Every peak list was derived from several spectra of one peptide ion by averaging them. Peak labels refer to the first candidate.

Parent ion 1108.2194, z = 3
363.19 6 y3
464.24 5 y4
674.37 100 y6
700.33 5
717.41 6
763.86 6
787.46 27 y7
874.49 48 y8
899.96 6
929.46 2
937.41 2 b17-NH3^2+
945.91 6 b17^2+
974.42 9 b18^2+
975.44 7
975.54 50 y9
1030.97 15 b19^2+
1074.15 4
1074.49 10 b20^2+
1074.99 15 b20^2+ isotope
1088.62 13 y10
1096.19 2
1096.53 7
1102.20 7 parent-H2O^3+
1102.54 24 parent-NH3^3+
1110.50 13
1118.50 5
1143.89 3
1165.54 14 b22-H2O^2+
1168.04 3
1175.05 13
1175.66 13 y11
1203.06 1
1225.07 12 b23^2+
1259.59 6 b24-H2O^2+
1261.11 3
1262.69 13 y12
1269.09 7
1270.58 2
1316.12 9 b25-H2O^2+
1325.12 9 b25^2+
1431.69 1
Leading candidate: STNVLLDGDHNPYVSDYGLSSLTSLPITTSR (confidence 90%)
Mods: none
Calculated mass: 3321.6365 Da
Order taken from the database: S1-Y17, P26-I27, T29-R31

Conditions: The analysed material came from Zea mays. Peptides were fragmented with CID.